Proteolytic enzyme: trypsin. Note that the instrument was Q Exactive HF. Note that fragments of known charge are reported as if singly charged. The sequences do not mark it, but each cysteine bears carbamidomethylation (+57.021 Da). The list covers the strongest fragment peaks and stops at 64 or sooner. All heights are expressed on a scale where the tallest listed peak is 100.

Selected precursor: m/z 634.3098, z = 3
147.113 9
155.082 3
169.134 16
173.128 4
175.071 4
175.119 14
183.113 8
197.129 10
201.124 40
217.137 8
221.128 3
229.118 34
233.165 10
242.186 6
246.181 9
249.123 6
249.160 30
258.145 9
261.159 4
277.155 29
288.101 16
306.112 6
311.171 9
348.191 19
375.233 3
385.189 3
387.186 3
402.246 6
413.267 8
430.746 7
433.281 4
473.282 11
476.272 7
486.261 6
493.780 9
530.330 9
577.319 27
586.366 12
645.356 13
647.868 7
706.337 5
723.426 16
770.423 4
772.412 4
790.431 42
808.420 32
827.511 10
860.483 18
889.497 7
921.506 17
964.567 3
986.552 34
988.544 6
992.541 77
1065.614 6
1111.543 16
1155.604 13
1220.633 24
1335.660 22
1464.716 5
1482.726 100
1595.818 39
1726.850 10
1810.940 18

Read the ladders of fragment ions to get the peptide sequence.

The neutral mass is 1899.908 Da for the 3+ precursor at m/z 634.3098.

From a start of water plus a proton (19.018), the y ions read from the C-terminal end:
y1 175.119: +156.101 = R
y3 402.246: +227.127 = a gap, perhaps A + R, or L/I + N, or Q + V
y4 473.282: +71.036 = A
y5 586.366: +113.084 = L/I
y6 723.426: +137.060 = H
y7 860.483: +137.057 = H
y8 988.544: +128.061 = Q
y10 1220.633: +232.089 = a gap, perhaps M + T
y11 1335.660: +115.027 = D
y12 1482.726: +147.066 = F
y13 1595.818: +113.092 = L/I
y14 1726.850: +131.032 = M
Remaining mass between the last y ion and MH+: 174.06 = a gap consistent with S + S

b series | from N-terminus | start H+ (1.007):
b2 175.071: +174.064 = a gap consistent with S + S
b3 306.112: +131.041 = M

Reading, N- to C-terminus: [174.064]MLFD[232.089]QHHLA[227.127]R (unresolved stretches are given as masses). L stands for leucine or isoleucine, which have the same mass.

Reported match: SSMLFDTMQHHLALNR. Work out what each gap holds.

174.064 Da is SS, whose residues add up to 174.064.
232.089 Da is TM, whose residues add up to 232.088.
227.127 Da is LN, whose residues add up to 227.127.
Peptide mass: 1899.908 Da (calculated).

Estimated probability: 0.99
Assigned peaks: [(1482.726, "y12"), (1595.818, "y13"), (1220.633, "y10"), (1335.660, "y11"), (860.483, "y7"), (288.101, "b3-H2O"), (723.426, "y6"), (175.119, "y1"), (586.366, "y5"), (473.282, "y4"), (1726.850, "y14"), (430.746, "y7^2"), (402.246, "y3"), (988.544, "y8"), (306.112, "b3"), (486.261, "y8-NH3^2"), (1464.716, "y12-H2O"), (175.071, "b2")]